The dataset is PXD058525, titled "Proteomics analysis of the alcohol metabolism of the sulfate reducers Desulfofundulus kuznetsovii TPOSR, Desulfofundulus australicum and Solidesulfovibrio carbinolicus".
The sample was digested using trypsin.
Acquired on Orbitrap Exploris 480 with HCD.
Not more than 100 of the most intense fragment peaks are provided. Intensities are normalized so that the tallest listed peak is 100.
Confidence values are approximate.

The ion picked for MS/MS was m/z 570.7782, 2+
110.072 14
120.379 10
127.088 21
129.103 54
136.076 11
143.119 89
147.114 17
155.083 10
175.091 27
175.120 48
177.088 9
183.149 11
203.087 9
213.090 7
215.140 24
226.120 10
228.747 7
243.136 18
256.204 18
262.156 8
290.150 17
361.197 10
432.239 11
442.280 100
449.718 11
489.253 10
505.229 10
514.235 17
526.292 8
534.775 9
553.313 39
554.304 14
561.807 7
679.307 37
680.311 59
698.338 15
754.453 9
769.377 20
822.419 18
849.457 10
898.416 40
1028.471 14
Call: LEEAEHAWR 99%
Formula: C50H73N15O16; Calculated monoisotopic mass: 1139.5360 Da; Share of listed intensity explained: 26%; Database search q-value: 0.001; Measured neutral mass: 1139.542 Da
Peak assignments: 110.072: immonium H; 175.120: y1; 215.140: a2; 243.136: b2; 361.197: y2; 432.239: y3; 449.718: y7^2; 505.229: y8-H2O^2; 514.235: y8^2; 698.338: y5; 769.377: y6; 898.416: y7